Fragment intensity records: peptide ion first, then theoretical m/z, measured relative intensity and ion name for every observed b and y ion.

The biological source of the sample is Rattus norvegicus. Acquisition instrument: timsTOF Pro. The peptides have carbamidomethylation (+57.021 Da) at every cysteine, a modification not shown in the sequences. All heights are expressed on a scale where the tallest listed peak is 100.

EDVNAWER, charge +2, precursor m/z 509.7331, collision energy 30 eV
245.077	42	b2
304.162	61	y2
344.145	45	b3
458.188	37	b4
490.241	70	y3
561.278	100	y4
675.321	95	y5
715.305	26	b6
774.389	9	y6
844.347	20	b7
889.416	48	y7

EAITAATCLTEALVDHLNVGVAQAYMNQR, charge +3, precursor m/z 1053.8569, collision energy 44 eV
314.171	70	b3
415.219	54	b4
417.220	56	y3
486.256	57	b5
548.261	89	y4
557.293	36	b6
658.341	22	b7
711.324	54	y5
818.371	77	b8
858.418	63	y15^2
910.420	40	y7
981.457	48	y8
1000.013	68	y18^2
1012.012	60	b19^2
1064.534	48	y19^2
1115.058	64	y20^2
1137.547	37	y10
1171.600	68	y21^2
1251.615	90	y22^2
1302.139	57	y23^2
1306.655	66	b25^2
1337.657	10	y24^2
1345.667	66	b13
1373.176	100	y25^2
1480.242	45	y27^2

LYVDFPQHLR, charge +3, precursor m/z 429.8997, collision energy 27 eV
288.203	28	y2
325.690	42	y5^2
399.224	46	y6^2
425.262	31	y3
456.738	31	y7^2
506.272	44	y8^2
553.320	42	y4
650.373	100	y5
797.442	46	y6
912.469	97	y7
1011.537	5	y8

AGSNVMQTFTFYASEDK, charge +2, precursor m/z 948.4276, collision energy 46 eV
330.141	61	b4
429.209	100	b5
478.214	99	y4
549.251	70	y5
560.250	58	b6
688.308	38	b7
712.315	25	y6
859.383	12	y7
936.424	12	b9
960.431	37	y8
1037.472	40	b10
1107.499	56	y9
1208.547	26	y10
1336.606	23	y11
1467.646	52	y12

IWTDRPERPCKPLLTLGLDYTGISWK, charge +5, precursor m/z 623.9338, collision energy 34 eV
300.171	62	b2
333.192	27	y2
420.224	72	y3
533.308	21	y4
590.330	66	y5
691.377	32	y6
720.364	47	b11^2
768.891	100	b12^2
854.441	40	y7
881.975	81	b14^2
932.499	8	b15^2
989.041	9	b16^2
1131.607	31	b19^2

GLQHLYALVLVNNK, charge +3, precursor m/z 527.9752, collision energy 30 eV
299.171	76	b3
375.199	44	y3
400.255	65	y7^2
474.267	100	y4
549.314	90	b5
587.351	33	y5
686.420	7	y6
712.378	18	b6
783.415	66	b7
799.504	32	y7
896.499	21	b8
995.567	15	b9